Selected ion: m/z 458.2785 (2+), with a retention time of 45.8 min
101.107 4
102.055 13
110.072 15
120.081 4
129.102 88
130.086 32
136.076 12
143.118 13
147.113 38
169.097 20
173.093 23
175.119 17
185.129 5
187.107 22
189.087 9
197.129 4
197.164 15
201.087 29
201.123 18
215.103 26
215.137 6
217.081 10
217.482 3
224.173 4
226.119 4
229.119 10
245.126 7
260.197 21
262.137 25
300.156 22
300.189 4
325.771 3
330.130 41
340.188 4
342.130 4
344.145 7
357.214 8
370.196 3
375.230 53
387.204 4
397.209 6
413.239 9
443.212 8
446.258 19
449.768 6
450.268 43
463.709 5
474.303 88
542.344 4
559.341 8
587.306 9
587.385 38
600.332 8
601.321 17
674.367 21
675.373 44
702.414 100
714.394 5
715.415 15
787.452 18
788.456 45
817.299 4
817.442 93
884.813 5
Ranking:
* KLDIALDK	99%
Molecular formula: C41H74N10O13
Precursor error: -1.3 ppm
Source protein: Lethal (2) 41Ab, isoform A (l(2)41Ab, A0A0B7P7M6)
Residues: 363-370
Taxon: Drosophila melanogaster
Observed mass: 914.542 Da
Residues the ladder does not order: A5-L6
Ion assignments:
147.113 → y1
262.137 → y2
446.258 → y4
559.341 → y5
674.367 → y6
787.452 → y7
357.214 → b3
129.102 → y1-H2O
130.086 → y1-NH3
224.173 → b2-H2O
340.188 → b3-NH3
101.107 → a1
449.768 → precursor-NH3++
Further peaks fit a co-eluting peptide: VDDIVISR (2+), giving y1 175.119, b2 215.103, b3 330.130, y3 375.230, b4 443.212, y4 474.303, y5 587.385, y6 702.414, y7 817.442

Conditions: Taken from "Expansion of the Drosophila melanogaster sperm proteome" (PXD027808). The origin of the sample is Drosophila melanogaster. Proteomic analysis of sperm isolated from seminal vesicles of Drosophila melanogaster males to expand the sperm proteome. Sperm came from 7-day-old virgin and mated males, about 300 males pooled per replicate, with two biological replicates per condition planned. Conditions of this sample: strain: w1118; material: sperm from seminal vesicles; time: 7 days old; medium: cornmeal medium. The digesting enzyme was trypsin. MS/MS acquired on Q Exactive.